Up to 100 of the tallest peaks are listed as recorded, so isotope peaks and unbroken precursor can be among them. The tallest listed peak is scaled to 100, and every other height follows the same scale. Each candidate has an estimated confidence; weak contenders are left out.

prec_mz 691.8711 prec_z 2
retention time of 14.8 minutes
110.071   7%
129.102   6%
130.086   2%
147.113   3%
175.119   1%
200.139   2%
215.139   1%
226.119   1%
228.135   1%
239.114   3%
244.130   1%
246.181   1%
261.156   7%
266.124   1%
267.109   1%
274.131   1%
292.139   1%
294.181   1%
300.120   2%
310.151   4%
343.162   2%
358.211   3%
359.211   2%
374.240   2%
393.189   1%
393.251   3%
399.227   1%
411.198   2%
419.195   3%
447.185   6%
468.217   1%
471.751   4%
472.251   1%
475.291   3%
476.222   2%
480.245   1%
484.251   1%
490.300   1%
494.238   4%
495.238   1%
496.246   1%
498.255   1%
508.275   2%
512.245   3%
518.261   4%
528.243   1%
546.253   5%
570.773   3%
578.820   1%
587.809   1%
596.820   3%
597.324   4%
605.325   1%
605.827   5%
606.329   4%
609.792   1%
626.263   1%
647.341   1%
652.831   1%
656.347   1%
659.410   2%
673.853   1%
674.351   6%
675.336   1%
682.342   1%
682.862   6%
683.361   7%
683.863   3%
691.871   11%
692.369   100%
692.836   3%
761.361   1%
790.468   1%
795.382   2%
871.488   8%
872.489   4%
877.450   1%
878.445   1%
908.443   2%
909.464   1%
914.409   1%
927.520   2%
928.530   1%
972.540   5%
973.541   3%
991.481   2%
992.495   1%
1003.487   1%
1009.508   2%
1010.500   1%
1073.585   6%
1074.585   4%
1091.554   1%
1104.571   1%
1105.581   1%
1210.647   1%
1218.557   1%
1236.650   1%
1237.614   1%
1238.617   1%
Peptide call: ATHTTPDAITINK (99%)
PTMs: none
Chemical formula: C59H99N17O21
Theoretical neutral mass: 1381.7201 Da
Precursor mass error: +5.4 ppm
Matched intensity: 42%
Bonds covered: 10 of 12
Protein: UDP-N-acetylmuramoyl-L-alanyl-D-glutamate--2,6-diaminopimelate ligase (murE, F0RDS9)
Residues: 151-163
Taxon: Cellulophaga lytica
Observed mass: 1381.728 Da
Residues the ladder does not order: P6-D7, A8-I9
Annotated peaks:
m/z 147.113: y1 +K
m/z 261.156: y2 +N
m/z 374.240: y3 +I
m/z 475.291: y4 +T
m/z 659.410: y6 +AI
m/z 871.488: y8 +PD
m/z 972.540: y9 +T
m/z 1073.585: y10 +T
m/z 1210.647: y11 +H
m/z 605.827: y11^2
m/z 656.347: y12^2 +T
m/z 310.151: b3 +ATH
m/z 411.198: b4 +T
m/z 512.245: b5 +T
m/z 908.443: b9
m/z 1009.508: b10 +T
m/z 129.102: y1-H2O
m/z 130.086: y1-NH3
m/z 244.130: y2-NH3
m/z 596.820: y11-H2O^2
m/z 597.324: y11-NH3^2
m/z 647.341: y12-H2O^2
m/z 292.139: b3-H2O
m/z 393.189: b4-H2O
m/z 494.238: b5-H2O
m/z 991.481: b10-H2O
m/z 496.246: b10-H2O^2
m/z 1104.571: b11-H2O
m/z 484.251: a5
m/z 682.862: p-H2O^2
m/z 683.361: p-NH3^2
m/z 691.871: p^2
m/z 200.139: IN-CO internal
m/z 215.139: IT internal
m/z 228.135: IN internal
m/z 239.114: TH internal
m/z 498.255: PDAIT internal
m/z 110.071: Imm-H
m/z 495.238: b5-H2O isotope
m/z 606.329: y11^2 isotope
m/z 683.863: p-NH3^2 isotope
m/z 872.489: y8 isotope
m/z 973.541: y9 isotope
m/z 1074.585: y10 isotope
m/z 1105.581: b11-H2O isotope

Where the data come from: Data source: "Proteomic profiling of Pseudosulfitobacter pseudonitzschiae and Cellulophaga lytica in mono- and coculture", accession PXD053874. The study's record names Cellulophaga lytica and Pseudosulfitobacter pseudonitzschiae. Sample details: material: cells from agar colonies; medium: RMAR agar (1.2% agar). Protease for the digest: trypsin. Which instrument and fragmentation? Orbitrap Exploris 480 and HCD.